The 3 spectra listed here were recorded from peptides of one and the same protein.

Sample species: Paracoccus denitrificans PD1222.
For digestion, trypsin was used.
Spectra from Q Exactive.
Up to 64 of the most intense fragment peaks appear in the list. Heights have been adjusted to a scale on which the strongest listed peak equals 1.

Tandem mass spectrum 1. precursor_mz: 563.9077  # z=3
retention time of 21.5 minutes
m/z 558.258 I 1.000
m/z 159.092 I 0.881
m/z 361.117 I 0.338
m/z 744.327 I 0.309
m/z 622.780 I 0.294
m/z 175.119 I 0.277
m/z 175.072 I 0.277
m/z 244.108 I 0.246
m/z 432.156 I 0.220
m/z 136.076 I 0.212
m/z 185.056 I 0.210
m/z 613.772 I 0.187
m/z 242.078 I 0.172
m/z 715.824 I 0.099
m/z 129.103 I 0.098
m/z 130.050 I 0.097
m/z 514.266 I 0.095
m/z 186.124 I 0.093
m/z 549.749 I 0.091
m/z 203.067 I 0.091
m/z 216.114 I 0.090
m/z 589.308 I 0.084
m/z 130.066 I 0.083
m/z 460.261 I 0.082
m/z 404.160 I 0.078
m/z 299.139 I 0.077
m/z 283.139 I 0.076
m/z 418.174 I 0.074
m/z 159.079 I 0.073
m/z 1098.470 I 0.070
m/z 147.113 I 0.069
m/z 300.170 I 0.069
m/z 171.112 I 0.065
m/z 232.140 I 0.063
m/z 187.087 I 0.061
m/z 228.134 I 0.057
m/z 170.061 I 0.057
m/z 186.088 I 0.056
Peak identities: 175.119 y1, 460.261 y3, 589.308 y4, 558.258 y9^2+, 622.780 y10^2+, 715.824 y11^2+, 744.327 y12^2+, 203.067 b2, 1098.470 y9-NH3, 549.749 y9-NH3^2+, 613.772 y10-H2O^2+, 185.056 b2-H2O, 242.078 b3-H2O, 175.072 a2, 186.088 internal AN, 216.114 internal GW-CO, 244.108 internal GW, 283.139 internal PAN, 159.092 imm. W
Peptide call: DSGWEPANEDERER [high, 99%]

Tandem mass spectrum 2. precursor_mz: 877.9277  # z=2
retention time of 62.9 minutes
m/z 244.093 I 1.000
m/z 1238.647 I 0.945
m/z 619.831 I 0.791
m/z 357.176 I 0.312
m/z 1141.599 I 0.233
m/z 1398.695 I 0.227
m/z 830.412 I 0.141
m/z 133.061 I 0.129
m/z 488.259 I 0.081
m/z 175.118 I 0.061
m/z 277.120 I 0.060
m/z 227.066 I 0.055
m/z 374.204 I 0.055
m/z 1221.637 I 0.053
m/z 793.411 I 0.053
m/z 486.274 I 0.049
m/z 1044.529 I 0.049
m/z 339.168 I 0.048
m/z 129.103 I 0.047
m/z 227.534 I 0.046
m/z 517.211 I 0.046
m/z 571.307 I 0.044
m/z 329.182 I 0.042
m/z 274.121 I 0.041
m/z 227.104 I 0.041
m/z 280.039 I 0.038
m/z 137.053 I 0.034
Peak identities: 175.118 y1, 488.259 y4, 830.412 y7, 1044.529 y9, 1141.599 y10, 571.307 y10^2+, 1238.647 y11, 619.831 y11^2+, 1398.695 y12, 244.093 b2, 357.176 b3, 517.211 b4, 1221.637 y11-NH3, 227.066 b2-NH3, 339.168 b3-H2O, 329.182 a3, 274.121 internal IC(+57.02)
Peptide call: DQIC(+57.02)PPTINLDNQAR [high, 99%]

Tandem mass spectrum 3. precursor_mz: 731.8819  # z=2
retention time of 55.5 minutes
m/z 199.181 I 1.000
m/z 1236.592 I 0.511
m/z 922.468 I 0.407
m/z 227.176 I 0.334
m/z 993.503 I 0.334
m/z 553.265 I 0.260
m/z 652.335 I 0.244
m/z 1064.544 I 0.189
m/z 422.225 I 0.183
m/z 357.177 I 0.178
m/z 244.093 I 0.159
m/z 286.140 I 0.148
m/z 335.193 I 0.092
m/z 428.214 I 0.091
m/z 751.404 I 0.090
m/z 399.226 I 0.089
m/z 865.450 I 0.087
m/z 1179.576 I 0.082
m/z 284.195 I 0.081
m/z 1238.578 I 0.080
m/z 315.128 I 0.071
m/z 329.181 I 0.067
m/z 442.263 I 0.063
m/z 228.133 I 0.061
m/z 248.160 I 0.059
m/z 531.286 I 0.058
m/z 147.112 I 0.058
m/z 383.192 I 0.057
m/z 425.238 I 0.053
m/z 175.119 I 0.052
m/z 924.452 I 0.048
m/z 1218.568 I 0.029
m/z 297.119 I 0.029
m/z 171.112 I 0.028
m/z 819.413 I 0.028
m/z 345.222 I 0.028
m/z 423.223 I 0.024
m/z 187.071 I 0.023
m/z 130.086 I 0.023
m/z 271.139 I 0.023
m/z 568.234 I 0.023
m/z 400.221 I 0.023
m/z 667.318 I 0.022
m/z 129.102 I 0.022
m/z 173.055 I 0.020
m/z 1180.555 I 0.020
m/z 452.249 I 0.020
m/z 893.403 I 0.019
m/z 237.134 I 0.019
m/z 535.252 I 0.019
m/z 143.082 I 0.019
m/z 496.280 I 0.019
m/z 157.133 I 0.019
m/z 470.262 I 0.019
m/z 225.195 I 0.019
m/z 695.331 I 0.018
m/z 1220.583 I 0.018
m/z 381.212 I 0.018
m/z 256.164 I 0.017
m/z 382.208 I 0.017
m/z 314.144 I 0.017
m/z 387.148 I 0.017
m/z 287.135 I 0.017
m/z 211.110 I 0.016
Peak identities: 147.112 y1, 248.160 y2, 335.193 y3, 422.225 y4, 553.265 y5, 652.335 y6, 751.404 y7, 865.450 y8, 922.468 y9, 993.503 y10, 1064.544 y11, 1179.576 y12, 1236.592 y13, 227.176 b2, 284.195 b3, 399.226 b4, 470.262 b5, 129.102 y1-H2O, 130.086 y1-NH3, 535.252 y5-H2O, 1218.568 y13-H2O, 381.212 b4-H2O, 452.249 b5-H2O, 695.331 b8-NH3, 199.181 a2, 143.082 internal AA, 171.112 internal LG, 173.055 internal GD, 187.071 internal DA, 244.093 internal GDA, 271.139 internal GNV, 286.140 internal LGD, 314.144 internal AAGN, 315.128 internal GDAA, 357.177 internal LGDA
Peptide call: LLGDAAGNVVMSSTK [high, 99%]

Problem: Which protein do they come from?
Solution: 3-oxoacyl-[acyl-carrier-protein] synthase 2 (Pden_2904, A1B644).

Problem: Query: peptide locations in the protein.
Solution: DSGWEPANEDERER (93-106), LLGDAAGNVVMSSTK (328-342), DQICPPTINLDNQAR (366-380).

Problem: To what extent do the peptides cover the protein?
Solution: 10% of the protein: 44 of 420 residues.